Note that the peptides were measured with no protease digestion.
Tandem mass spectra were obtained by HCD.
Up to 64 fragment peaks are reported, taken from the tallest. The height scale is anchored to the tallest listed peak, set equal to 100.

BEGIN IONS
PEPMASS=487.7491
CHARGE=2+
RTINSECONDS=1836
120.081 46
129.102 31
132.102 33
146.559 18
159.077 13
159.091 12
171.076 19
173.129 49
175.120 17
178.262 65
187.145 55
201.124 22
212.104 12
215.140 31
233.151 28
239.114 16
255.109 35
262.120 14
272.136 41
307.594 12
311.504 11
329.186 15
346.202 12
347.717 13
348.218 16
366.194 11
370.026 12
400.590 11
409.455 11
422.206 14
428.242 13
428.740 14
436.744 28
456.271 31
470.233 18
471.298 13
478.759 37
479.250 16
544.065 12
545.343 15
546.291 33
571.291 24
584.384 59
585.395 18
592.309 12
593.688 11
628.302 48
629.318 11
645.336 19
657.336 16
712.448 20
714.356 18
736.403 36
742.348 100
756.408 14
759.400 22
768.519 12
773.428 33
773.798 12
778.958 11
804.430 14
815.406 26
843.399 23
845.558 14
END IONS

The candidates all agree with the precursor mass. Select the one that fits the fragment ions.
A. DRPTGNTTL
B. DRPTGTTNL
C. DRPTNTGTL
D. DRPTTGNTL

DRPTTGNTL, candidate D. Matched b and y ion counts: 7 for A, 6 for B, 7 for C and 9 for D.

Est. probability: 99%
Peaks accounted for: y1 at 132.102; y2-H2O at 215.140; y2 at 233.151; b2-NH3 at 255.109; b2 at 272.136; y3-H2O at 329.186; b8++ at 422.206; b4 at 470.233; b5 at 571.291; b6 at 628.302; a7 at 714.356; b7 at 742.348; a8 at 815.406; b8 at 843.399